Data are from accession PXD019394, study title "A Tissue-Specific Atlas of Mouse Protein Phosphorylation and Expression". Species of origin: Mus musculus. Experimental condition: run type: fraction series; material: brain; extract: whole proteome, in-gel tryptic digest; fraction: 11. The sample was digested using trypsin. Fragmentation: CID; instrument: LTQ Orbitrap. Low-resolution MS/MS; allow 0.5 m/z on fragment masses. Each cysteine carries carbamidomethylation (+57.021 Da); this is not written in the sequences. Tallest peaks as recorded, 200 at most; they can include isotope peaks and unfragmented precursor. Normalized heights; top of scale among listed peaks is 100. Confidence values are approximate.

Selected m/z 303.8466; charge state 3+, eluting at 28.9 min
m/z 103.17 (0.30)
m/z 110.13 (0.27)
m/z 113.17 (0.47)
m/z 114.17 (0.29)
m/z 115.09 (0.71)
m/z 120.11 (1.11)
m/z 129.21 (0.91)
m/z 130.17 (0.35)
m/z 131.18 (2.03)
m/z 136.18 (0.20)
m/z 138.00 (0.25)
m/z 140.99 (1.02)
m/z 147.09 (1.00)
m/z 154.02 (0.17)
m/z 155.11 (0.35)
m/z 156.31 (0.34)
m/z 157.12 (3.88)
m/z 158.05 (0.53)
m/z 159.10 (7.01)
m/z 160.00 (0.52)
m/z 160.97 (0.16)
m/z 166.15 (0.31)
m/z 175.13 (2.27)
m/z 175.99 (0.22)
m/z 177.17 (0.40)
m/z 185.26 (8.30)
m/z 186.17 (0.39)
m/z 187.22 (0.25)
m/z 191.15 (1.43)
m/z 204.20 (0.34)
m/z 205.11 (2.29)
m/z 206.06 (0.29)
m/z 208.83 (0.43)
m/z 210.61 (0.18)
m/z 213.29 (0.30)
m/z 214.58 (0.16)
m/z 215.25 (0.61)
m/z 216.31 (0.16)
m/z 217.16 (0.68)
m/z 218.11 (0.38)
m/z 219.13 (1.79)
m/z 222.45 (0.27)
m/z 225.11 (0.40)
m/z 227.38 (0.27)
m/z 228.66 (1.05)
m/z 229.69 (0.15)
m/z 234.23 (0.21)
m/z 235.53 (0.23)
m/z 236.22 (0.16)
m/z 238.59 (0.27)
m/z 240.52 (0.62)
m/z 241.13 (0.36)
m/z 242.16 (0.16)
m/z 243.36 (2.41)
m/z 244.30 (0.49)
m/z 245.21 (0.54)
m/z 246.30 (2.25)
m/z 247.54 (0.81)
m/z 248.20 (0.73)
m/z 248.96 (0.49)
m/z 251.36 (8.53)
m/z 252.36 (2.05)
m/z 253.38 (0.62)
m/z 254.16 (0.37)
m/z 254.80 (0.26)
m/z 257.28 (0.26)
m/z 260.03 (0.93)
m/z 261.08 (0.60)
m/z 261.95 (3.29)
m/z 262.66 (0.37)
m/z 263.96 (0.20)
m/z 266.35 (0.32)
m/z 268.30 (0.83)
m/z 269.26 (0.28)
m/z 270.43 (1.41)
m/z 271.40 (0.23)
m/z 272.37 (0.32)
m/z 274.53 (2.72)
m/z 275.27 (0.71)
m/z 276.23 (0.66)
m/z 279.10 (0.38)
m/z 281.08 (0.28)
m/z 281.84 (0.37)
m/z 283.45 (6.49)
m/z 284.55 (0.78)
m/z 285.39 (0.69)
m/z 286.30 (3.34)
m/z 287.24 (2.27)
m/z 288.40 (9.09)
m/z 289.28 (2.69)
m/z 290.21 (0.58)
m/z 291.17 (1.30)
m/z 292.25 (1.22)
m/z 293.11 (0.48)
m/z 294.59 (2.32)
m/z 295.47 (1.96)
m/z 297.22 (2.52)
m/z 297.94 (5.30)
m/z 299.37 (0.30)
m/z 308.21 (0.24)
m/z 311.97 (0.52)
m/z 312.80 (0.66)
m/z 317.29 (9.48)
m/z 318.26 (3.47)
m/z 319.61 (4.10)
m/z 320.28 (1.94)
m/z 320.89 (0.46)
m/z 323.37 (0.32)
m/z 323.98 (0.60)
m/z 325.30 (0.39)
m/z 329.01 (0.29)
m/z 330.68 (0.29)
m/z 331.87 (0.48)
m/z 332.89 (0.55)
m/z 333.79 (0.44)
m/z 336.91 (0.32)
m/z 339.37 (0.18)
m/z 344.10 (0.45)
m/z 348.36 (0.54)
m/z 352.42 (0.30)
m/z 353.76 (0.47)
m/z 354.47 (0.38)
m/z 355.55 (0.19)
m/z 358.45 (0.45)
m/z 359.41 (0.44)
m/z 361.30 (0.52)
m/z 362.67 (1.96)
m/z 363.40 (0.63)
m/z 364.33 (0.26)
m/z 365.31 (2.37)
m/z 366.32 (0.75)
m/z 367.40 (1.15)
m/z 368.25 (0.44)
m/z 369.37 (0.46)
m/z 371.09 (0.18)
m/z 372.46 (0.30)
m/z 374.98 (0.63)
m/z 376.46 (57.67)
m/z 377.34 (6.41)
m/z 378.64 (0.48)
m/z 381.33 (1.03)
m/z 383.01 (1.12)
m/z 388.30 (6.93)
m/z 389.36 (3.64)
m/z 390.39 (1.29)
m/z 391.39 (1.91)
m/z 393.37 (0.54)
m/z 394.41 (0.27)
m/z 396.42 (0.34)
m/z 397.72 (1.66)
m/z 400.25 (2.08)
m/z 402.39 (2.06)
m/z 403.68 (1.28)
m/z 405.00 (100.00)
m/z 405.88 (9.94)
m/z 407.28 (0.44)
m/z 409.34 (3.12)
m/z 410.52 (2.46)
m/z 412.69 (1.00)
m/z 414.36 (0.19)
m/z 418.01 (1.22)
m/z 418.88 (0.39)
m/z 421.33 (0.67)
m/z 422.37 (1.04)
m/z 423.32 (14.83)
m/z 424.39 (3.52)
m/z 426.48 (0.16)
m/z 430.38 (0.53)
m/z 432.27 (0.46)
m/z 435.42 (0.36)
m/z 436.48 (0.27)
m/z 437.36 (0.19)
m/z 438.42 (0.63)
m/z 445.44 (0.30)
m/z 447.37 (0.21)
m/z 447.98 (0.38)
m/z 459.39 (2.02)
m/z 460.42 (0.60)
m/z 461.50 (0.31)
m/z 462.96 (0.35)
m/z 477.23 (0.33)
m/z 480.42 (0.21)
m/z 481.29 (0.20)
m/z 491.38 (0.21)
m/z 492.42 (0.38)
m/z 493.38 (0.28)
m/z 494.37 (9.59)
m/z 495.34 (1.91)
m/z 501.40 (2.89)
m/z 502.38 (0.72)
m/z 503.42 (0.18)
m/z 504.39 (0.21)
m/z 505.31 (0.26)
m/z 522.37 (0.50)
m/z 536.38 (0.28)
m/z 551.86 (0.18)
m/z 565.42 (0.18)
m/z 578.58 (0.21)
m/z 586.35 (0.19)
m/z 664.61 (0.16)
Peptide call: TGLHLAAAR
Confidence: confident, 99%
Modified residues: none; Precursor mass error: -1.3 ppm; Share of listed intensity explained: 54%; Backbone bonds with an ion: 7 of 8; Protein: Ankyrin repeat domain-containing protein 46 (Ankrd46, Q8BTZ5); Protein positions: 47-55; Species: Mus musculus
What each peak is: 405.00 [y8^2+], 376.46 [y7^2+], 494.37 [a5], 317.29 [y3], 288.40 [b6-18^2+], 251.36 [y5^2+], 159.10 [b2], 388.30 [y4], 409.34 [b4], 501.40 [y5], 297.22 [b6^2+], 175.13 [y1], 246.30 [y2], 131.18 [a2], 502.38 [y5 M+1]